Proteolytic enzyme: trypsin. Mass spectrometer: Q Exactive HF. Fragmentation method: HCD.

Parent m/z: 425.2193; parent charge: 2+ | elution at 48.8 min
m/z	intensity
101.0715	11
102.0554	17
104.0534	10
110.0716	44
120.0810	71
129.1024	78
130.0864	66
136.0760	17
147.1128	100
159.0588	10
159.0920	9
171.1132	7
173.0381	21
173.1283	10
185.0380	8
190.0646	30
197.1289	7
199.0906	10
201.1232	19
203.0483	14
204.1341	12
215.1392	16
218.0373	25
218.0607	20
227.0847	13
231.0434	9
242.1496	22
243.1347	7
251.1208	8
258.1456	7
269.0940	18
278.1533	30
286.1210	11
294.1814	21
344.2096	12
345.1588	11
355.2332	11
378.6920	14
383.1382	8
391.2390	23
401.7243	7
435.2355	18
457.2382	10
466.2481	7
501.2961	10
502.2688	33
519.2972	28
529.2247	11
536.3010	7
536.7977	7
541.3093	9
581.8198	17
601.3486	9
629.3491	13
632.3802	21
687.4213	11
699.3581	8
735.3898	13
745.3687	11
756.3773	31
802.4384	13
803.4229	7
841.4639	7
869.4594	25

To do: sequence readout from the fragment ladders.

At charge 2+, a precursor m/z of 425.2193 gives a neutral mass of 848.424 Da.

The y series is read from the C-terminus and starts from water plus a proton (19.018):
y1 147.1128: +128.0950 = K
y2 278.1533: +131.0405 = M
y3 391.2390: +113.0857 = L/I
y4 519.2972: +128.0582 = Q
y5 632.3802: +113.0830 = L/I
y6 735.3898: +103.0096 = C
Delta mass, final y ion to intact peptide (MH+): 114.04 = N

Assigned peptide NCIQLMK, theoretical mass 848.425 Da. These steps cannot tell L from I.

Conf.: secure
Peak identities:
imm. Q: 101.0715
imm. M: 104.0534
y1-H2O: 129.1024
y1-NH3: 130.0864
y1: 147.1128
a2: 190.0646
b2: 218.0607
y2: 278.1533
int. CIQ: 345.1588
int. IQL: 355.2332
y3: 391.2390
y4-NH3: 502.2688
y4: 519.2972
y5: 632.3802
y6: 735.3898